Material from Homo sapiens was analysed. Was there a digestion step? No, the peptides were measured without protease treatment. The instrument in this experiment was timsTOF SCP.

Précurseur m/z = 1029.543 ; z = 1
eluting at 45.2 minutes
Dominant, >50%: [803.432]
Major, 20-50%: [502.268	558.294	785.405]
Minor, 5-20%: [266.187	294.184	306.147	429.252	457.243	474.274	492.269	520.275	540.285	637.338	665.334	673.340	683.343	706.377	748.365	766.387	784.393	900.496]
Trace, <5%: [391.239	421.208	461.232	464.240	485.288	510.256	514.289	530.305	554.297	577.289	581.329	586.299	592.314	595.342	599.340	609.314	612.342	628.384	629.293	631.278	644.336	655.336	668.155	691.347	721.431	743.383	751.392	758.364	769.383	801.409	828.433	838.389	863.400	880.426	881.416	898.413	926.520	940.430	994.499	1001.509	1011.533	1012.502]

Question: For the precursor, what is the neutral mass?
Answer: Using (m/z − 1.00728) × 1, the mass is 1028.536 Da.

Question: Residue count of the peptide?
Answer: Peptide length = 9 residues.

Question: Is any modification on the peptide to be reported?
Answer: Negative.

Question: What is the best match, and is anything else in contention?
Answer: EPPPVYTNL
Confidence: almost certain, 99%

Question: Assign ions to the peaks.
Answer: 803.432 = y(7), 502.268 = b(5)-H2O, 785.405 = y(7)-H2O, 558.294 = int PPVYT, 683.343 = b(6), 665.334 = b(6)-H2O, 900.496 = y(8), 706.377 = y(6), 766.387 = b(7)-H2O, 457.243 = int PPVY, 520.275 = b(5), 784.393 = b(7), 294.184 = int PPV, 655.336 = a(6), 554.297 = int PPPVY, 1012.502 = precursor-NH3, 609.314 = y(5), 1011.533 = precursor-H2O, 898.413 = b(8), 880.426 = b(8)-H2O, 421.208 = b(4), 881.416 = b(8)-NH3, 391.239 = int PPPV, 510.256 = y(4)